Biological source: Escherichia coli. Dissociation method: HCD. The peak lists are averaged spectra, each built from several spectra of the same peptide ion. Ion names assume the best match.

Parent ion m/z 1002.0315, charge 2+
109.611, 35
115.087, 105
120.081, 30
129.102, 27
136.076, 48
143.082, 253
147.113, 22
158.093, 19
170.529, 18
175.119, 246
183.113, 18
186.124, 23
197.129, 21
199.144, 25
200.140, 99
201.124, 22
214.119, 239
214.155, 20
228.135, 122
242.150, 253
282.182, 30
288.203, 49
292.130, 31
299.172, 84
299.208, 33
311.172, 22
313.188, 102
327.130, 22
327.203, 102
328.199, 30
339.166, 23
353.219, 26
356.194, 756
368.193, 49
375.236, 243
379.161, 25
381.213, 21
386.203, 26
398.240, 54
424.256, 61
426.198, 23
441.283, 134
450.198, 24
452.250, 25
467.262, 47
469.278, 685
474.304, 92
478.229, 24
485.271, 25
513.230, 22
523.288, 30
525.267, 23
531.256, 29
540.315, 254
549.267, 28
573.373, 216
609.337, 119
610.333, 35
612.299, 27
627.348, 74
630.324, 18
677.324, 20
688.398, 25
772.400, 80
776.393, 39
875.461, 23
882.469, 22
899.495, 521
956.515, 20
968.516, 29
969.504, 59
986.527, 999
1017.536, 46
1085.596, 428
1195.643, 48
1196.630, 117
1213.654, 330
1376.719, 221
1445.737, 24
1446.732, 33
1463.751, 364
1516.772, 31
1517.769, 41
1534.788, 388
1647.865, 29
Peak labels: 175.119 is y1 +R | 288.203 is y2 +I | 375.236 is y3 +S | 474.304 is y4 +V | 573.373 is y5 +V | 688.398 is y6 +D | 899.495 is y8 +PN | 986.527 is y9 +S | 1085.596 is y10 +V | 1213.654 is y11 +Q | 1376.719 is y12 +Y | 1463.751 is y13 +S | 1534.788 is y14 +A | 1647.865 is y15 +I | 143.082 is b1 +[Carbamyl]-V | 242.150 is b2 +V | 356.194 is b3 +N | 469.278 is b4 +I | 540.315 is b5 +A | 627.348 is b6 +S | 1017.536 is b9 +YQV | 158.093 is y1-NH3 | 882.469 is y8-NH3 | 968.516 is y9-H2O | 969.504 is y9-NH3 | 1195.643 is y11-H2O | 1196.630 is y11-NH3 | 1445.737 is y13-H2O | 1446.732 is y13-NH3 | 1516.772 is y14-H2O | 1517.769 is y14-NH3 | 339.166 is b3-NH3 | 452.250 is b4-NH3 | 523.288 is b5-NH3 | 609.337 is b6-H2O | 772.400 is b7-H2O | 115.087 is a1 | 214.155 is a2 | 328.199 is a3 | 441.283 is a4 | 183.113 is int. SI-H2O | 186.124 is int. VN-CO | 199.144 is int. VV | 200.140 is int. NI-CO | 201.124 is int. SI | 214.119 is int. VN | 228.135 is int. NI | 292.130 is int. YQ | 299.172 is int. NIA | 327.130 is int. PND | 327.203 is int. VNI | 379.161 is int. SYQ | 386.203 is int. NIAS | 398.240 is int. VNIA | 426.198 is int. PNDV | 450.198 is int. ASYQ | 478.229 is int. SYQV | 525.267 is int. PNDVV | 612.299 is int. PNDVVS | 136.076 is Y immonium | 610.333 is b6-H2O+i
Rank 1: [Carbamyl]-VVNIASYQVSPNDVVSIR, 0.99
Modified residues: carbamylation on the N-terminus
Calculated monoisotopic mass: 2002.0484 Da
Matched intensity: 92%
Order not fixed by the main ion series: P11-N12